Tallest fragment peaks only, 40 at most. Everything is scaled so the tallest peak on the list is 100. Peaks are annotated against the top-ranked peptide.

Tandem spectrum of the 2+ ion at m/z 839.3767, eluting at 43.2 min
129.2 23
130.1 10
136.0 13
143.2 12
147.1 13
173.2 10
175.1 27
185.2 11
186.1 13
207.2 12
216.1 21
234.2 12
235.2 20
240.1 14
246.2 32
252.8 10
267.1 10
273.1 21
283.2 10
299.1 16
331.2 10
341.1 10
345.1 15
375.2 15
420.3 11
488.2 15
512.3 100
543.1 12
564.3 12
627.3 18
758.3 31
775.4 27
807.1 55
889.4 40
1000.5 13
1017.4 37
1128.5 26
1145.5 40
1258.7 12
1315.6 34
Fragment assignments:
  175.1 y1+
  246.2 y2+
  375.2 y3+
  512.3 y4+
  627.3 y5+
  758.3 y6+
  889.4 y7+
  1017.4 y8+
  1145.5 y9+
  1258.7 y10+
  1315.6 y11+
  235.2 b2+
  420.3 b4+
  1000.5 y8-NH3+
  1128.5 y9-NH3+
  564.3 y9-H2O++
  345.1 b3-H2O+
  207.2 a2+
Proposed peptide: FSQGLQQMMDHEAR
Chance of being right: 99%
Close rivals: none
Modified residues: none
Calculated monoisotopic mass: 1676.7399 Da
Precursor error: -0.6 ppm
Share of listed intensity explained: 59%
Bonds covered: 12 of 13
Source protein: Mitochondrial inner membrane m-AAA protease component paraplegin (SPG7, Q9UQ90)
Precursor neutral mass: 1676.739 Da
Peptide ends: one end was not made by the enzyme
Order not fixed by the main ion series: F1-S2

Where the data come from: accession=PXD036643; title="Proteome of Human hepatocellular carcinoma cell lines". The sample was taken from Homo sapiens. The sample: run type: fraction series; strain: HCCLM3; material: cultured cells; health: hepatocellular carcinoma; medium: DMEM with 10% fetal bovine serum; extract: whole-cell lysate tryptic peptides, high-pH reversed-phase fractionated; fraction: 4. Protease: trypsin. Fragmentation: HCD; instrument: Q Exactive HF. Expect fragment mass errors of up to 0.5 m/z.